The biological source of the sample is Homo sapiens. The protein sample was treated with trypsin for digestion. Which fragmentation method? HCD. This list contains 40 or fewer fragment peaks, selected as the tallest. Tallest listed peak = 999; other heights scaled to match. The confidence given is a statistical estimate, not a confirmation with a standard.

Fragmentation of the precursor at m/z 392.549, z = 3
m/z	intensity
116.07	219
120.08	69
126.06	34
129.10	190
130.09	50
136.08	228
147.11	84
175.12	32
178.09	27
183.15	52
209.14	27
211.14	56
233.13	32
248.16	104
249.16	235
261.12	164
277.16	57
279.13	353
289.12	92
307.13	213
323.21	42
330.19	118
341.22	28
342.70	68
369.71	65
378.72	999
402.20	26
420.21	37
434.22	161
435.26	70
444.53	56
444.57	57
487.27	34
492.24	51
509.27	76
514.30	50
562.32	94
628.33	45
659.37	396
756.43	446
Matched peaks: 116.07 [a1]; 129.10 [y1-H2O]; 130.09 [y1-NH3]; 136.08 [Y immonium]; 147.11 [y1]; 183.15 [internal IP-CO]; 211.14 [internal IP]; 248.16 [y2]; 249.16 [internal YI-CO]; 277.16 [internal YI]; 279.13 [a2]; 289.12 [b2-H2O]; 307.13 [b2]; 323.21 [internal PPK]; 330.19 [y6^2]; 369.71 [y7-H2O^2]; 378.72 [y7^2]; 402.20 [b3-H2O]; 420.21 [b3]; 434.22 [y4]; 435.26 [y8^2]; 509.27 [internal PPKGE]; 562.32 [y5]; 659.37 [y6]; 756.43 [y7]
Sequences that fit:
1) (ac)-TYIPPKGETK (prob. 0.99)
PTMs: acetylation on the N-terminus
Chemical formula: C54H86N12O17
Intensity explained: 85%